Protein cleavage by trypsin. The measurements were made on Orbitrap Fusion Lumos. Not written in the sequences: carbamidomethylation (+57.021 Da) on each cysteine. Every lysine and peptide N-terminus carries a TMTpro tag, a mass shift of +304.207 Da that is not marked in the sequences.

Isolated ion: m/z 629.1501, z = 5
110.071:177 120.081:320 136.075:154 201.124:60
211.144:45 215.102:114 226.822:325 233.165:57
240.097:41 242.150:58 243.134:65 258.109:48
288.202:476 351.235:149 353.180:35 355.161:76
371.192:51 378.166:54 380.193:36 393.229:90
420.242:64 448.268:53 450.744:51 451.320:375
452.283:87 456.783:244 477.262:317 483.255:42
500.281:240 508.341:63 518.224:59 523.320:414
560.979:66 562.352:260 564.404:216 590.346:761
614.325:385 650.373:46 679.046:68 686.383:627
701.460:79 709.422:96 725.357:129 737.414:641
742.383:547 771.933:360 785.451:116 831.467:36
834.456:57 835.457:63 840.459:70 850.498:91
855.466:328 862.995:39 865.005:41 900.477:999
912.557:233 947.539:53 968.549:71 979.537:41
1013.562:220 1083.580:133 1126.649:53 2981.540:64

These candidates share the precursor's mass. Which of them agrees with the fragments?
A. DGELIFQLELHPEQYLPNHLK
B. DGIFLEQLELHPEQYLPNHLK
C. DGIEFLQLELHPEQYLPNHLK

Best fit: B
Matched fragment ions of the b and y series: 12 for A, 15 for B and 13 for C.

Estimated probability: 0.99
Labelled peaks:
mz,ion
110.071,imm H
120.081,imm F
136.075,imm Y
211.144,internal LP
240.097,internal EQ-H2O
242.150,internal QL
243.134,internal LE
258.109,internal EQ
351.235,y3++
353.180,internal LEQ-H2O
355.161,internal PEQ
371.192,internal LEQ
380.193,internal ELH
420.242,b1
448.268,y5-NH3++
451.320,y1
456.783,y5++
477.262,b2
518.224,internal PEQY
562.352,a3
564.404,y2
590.346,b3
650.373,y8-NH3++
679.046,y14+++
701.460,y3
709.422,a4
737.414,b4
771.933,y10++
840.459,y11++
850.498,b5
912.557,y5
979.537,b6